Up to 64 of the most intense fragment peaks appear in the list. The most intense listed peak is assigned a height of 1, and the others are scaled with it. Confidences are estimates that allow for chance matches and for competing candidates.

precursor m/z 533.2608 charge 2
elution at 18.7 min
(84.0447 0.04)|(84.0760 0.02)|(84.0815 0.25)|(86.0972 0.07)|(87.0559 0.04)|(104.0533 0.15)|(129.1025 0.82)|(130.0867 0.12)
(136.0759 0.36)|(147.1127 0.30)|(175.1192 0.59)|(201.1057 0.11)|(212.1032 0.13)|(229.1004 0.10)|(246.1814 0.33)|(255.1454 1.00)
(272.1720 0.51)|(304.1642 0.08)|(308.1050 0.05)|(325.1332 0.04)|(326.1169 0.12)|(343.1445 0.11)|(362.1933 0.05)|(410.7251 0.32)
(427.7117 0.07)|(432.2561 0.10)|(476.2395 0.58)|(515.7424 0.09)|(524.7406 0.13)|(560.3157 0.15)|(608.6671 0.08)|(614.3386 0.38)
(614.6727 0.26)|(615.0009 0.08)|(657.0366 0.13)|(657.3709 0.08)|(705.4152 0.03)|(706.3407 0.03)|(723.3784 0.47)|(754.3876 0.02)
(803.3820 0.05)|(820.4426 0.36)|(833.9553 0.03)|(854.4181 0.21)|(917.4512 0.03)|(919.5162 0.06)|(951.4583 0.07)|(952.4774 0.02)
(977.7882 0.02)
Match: NPMYQKER
Confidence in the match: very strong, 99%
PTMs: none
Chemical formula: C45H72N14O14S
Error: -0.3 ppm
Cleavages seen: 7 of 7
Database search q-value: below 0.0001
Protein match: Splicing factor, proline- and glutamine-rich (Sfpq, Q8VIJ6)
Order not fixed by the main ion series: none
Peaks accounted for: E-H2O immonium 84.0447; K-NH3 immonium 84.0815; a1 87.0559; M immonium 104.0533; Y immonium 136.0759; y1 175.1192; b2 212.1032; y2 304.1642; b3-H2O 325.1332; b3-NH3 326.1169; b3 343.1445; y5 2+ 362.1933; y6 2+ 427.7117; y3 432.2561; y7 2+ 476.2395; y4 560.3157; y5 723.3784; y6 854.4181

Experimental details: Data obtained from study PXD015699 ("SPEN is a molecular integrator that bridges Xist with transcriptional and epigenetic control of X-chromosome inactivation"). The sample under study is from Mus musculus. Sample conditions: material: nuclear extract; extract: GFP-trap immunoprecipitate. Cleavage enzyme: trypsin. The measurements used Q Exactive HF-X as the mass spectrometer and HCD for fragmentation.